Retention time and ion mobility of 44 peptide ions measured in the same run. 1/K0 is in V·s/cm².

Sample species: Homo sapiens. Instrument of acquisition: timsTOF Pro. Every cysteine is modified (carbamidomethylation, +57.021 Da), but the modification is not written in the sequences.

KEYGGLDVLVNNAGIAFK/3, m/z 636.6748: 75.7 min, 1/K0 0.840
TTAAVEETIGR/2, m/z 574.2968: 32.3 min, 1/K0 0.876
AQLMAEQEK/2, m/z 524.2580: 21.7 min, 1/K0 0.855
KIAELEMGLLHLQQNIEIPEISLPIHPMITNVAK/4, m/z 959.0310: 101.7 min, 1/K0 1.165
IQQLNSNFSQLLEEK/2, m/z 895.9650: 70.0 min, 1/K0 1.141
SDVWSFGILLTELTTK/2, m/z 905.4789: 108.9 min, 1/K0 1.111
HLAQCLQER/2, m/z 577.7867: 19.8 min, 1/K0 0.899
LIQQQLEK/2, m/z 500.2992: 27.8 min, 1/K0 0.863
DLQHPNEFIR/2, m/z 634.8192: 42.2 min, 1/K0 0.915
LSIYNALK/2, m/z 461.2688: 52.1 min, 1/K0 0.822
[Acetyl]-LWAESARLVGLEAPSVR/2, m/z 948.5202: 77.7 min, 1/K0 1.142
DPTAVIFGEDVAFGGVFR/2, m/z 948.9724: 102.3 min, 1/K0 1.143
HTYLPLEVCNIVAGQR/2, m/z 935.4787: 68.4 min, 1/K0 1.122
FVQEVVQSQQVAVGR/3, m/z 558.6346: 48.7 min, 1/K0 0.859
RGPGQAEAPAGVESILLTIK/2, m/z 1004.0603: 75.0 min, 1/K0 1.209
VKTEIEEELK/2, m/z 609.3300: 32.0 min, 1/K0 0.946
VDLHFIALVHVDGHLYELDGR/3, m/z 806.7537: 81.2 min, 1/K0 1.007
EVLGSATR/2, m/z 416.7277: 18.8 min, 1/K0 0.771
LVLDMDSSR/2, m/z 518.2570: 44.4 min, 1/K0 0.865
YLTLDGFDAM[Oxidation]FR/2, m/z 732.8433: 77.9 min, 1/K0 1.004
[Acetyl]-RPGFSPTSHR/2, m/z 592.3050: 33.3 min, 1/K0 0.914
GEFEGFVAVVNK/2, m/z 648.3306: 63.3 min, 1/K0 0.957
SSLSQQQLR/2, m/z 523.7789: 22.7 min, 1/K0 0.841
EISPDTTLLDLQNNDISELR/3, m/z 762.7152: 84.5 min, 1/K0 0.958
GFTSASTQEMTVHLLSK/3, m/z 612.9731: 57.9 min, 1/K0 0.885
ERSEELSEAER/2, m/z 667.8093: 18.2 min, 1/K0 0.934
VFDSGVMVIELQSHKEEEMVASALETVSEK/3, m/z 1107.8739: 101.1 min, 1/K0 1.222
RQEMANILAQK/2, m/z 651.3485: 33.3 min, 1/K0 0.955
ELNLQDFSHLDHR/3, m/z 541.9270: 54.0 min, 1/K0 0.802
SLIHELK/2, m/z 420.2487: 27.1 min, 1/K0 0.800
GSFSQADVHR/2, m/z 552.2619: 19.7 min, 1/K0 0.870
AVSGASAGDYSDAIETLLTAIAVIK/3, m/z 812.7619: 113.9 min, 1/K0 1.032
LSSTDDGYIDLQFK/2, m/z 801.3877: 66.0 min, 1/K0 1.066
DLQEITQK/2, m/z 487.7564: 31.5 min, 1/K0 0.829
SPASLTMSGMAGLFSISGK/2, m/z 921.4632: 90.5 min, 1/K0 1.126
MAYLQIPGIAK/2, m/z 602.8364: 70.6 min, 1/K0 0.920
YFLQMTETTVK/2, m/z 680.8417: 58.2 min, 1/K0 0.971
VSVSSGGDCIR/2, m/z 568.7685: 27.3 min, 1/K0 0.885
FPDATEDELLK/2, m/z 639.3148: 57.7 min, 1/K0 0.926
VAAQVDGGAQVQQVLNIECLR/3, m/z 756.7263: 76.0 min, 1/K0 1.017
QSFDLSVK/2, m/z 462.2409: 42.3 min, 1/K0 0.824
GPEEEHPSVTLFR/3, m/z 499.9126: 45.4 min, 1/K0 0.834
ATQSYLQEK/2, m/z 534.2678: 22.6 min, 1/K0 0.874
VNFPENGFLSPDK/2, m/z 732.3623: 63.7 min, 1/K0 1.013